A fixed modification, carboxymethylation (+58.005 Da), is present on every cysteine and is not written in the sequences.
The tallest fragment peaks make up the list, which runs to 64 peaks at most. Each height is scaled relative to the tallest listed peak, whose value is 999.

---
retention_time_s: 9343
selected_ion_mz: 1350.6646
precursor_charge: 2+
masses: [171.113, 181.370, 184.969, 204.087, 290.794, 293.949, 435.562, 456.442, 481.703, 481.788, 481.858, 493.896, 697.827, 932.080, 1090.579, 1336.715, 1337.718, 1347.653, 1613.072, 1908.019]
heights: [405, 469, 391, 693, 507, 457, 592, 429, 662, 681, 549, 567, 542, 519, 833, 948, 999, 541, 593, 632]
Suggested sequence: AVAFQDCPVDLFFVLDTSESVALR (confidence 60%); alternatively anything else (confidence 40%)
Precursor neutral mass: 2699.315 Da
Annotation: b2 = 171.113, y10 = 1090.579, y12 = 1336.715, y12 isotope = 1337.718, y17 = 1908.019

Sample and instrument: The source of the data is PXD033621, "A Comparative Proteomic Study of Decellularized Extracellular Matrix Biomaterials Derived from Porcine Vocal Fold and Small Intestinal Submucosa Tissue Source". Sample organism: Sus scrofa. Proteins were subjected to digestion with trypsin. The experiment used Orbitrap Fusion as its mass spectrometer.